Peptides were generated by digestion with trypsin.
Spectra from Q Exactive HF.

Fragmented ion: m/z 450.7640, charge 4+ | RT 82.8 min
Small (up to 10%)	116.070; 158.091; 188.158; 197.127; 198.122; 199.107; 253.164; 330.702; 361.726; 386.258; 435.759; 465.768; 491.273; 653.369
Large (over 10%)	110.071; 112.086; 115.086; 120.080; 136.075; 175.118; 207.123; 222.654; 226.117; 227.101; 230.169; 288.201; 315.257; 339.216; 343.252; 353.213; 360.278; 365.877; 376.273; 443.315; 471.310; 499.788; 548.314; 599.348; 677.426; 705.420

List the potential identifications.
- (+229.16)-LQPHPQLSPEIRR (prob. 0.99)

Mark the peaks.
110.071 [imm(H)]; 112.086 [imm(R-NH3)]; 158.091 [y1-NH3]; 175.118 [y1]; 198.122 [int. QP-CO]; 199.107 [int. PE-CO]; 222.654 [y3 2+]; 226.117 [int. QP]; 227.101 [int. PE]; 230.169 [tag ion]; 315.257 [a1]; 343.252 [b1]; 353.213 [b4 2+]; 365.877 [y9 3+]; 435.759 [y7 2+]; 443.315 [a2]; 465.768 [b6 2+]; 471.310 [b2]; 491.273 [y8-NH3 2+]; 499.788 [y8 2+]; 548.314 [y9 2+]; 653.369 [y5-NH3]; 677.426 [a4]; 705.420 [b4]

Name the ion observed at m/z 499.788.
The peak at m/z 499.788 is y8 2+: the last 8 residues (QLSPEIRR), charge 2+.